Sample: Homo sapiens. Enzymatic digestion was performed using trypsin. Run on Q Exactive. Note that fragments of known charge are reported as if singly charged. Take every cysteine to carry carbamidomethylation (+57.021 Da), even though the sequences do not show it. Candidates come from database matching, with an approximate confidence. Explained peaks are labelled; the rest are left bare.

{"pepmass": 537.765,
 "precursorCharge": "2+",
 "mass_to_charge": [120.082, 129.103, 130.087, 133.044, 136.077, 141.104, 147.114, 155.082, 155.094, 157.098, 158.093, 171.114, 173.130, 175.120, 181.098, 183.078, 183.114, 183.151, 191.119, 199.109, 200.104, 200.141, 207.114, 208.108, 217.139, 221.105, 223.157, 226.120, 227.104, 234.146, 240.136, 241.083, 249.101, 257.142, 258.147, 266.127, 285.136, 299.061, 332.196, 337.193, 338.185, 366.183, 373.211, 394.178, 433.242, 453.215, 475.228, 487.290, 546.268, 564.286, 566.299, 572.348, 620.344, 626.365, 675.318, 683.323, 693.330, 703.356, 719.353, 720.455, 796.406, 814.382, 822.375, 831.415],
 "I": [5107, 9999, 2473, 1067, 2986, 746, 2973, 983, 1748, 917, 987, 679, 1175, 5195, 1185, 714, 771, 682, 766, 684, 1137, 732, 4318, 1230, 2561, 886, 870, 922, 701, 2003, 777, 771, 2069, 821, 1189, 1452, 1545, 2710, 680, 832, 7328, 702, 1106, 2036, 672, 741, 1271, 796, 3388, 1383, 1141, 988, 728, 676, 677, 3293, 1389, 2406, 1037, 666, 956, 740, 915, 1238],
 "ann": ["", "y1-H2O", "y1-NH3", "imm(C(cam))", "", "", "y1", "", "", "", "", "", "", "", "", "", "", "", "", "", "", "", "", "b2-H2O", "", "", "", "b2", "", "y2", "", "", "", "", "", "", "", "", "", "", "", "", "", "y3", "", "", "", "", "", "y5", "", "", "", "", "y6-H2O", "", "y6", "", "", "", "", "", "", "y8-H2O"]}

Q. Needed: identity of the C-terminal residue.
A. Lysine [K].

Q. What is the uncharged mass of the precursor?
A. 1073.515 Da, found by subtracting 1.00728 from the m/z and multiplying the difference by 2.

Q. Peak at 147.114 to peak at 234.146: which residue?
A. Gap: 87.032 | Match: serine (S) | Residue mass: 87.032

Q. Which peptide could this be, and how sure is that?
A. QPGVEGLCSK - confident

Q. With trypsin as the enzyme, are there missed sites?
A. Zero.

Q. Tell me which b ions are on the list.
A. b2.